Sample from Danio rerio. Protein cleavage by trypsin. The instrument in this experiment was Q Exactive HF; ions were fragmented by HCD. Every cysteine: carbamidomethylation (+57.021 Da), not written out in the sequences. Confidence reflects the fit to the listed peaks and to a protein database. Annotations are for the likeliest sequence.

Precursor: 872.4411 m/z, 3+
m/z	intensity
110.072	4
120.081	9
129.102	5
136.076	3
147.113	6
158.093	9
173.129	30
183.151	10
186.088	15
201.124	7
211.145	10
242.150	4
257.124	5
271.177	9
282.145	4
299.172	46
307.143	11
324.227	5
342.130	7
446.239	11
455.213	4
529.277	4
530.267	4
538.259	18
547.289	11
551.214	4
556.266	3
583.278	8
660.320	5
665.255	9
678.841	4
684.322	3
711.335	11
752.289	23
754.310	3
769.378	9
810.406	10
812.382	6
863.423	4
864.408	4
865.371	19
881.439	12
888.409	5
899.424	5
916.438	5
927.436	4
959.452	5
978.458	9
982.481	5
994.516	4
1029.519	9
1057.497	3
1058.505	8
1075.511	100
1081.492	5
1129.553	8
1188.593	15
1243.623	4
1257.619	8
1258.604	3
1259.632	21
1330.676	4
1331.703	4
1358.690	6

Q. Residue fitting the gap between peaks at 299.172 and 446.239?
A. They sit 147.067 apart, and that matches phenylalanine (F) (residue mass 147.068).

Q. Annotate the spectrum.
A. 147.113 = y(1) +K; 307.143 = y(2) +C; 551.214 = y(4) +ED; 665.255 = y(5) +N; 752.289 = y(6) +S; 865.371 = y(7) +L; 978.458 = y(8) +L; 1075.511 = y(9) +P; 538.259 = y(9)++; 1188.593 = y(10) +L; 1259.632 = y(11) +A; 1358.690 = y(12) +V; 186.088 = b(2) +NA; 299.172 = b(3) +L; 446.239 = b(4) +F; 547.289 = b(5) +T; 888.409 = b(8) +PDE; 1129.553 = b(10) +LQ; 1257.619 = b(11) +Q; 129.102 = y(1)-H2O; 1057.497 = y(9)-H2O; 282.145 = b(3)-NH3; 529.277 = b(5)-H2O; 530.267 = b(5)-NH3; 158.093 = a(2); 271.177 = a(3); 173.129 = internal LS-CO; 183.151 = internal LP-CO; 201.124 = internal LS; 211.145 = internal LP; 242.150 = internal LQ; 257.124 = internal QQ; 324.227 = internal LPL; 342.130 = internal PDE; 455.213 = internal PDEL; 711.335 = internal PDELQQ; 120.081 = imm. F

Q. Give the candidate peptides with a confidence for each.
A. NALFTPDELQQVALPLLSNEDCK (prob. 0.99)

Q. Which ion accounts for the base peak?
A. That's y(9) at m/z 1075.511, in other words the last 9 residues (PLLSNEDCK), charge 1+.

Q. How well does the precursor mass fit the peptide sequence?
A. +2.5 ppm, based on a calculated m/z of 872.4389.

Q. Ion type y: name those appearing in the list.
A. y1, y2, y4, y5, y6, y7, y8, y9, y10, y11 and y12.

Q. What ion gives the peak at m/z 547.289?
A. m/z 547.289 is labelled b(5), which refers to the first 5 residues (NALFT), charge 1+.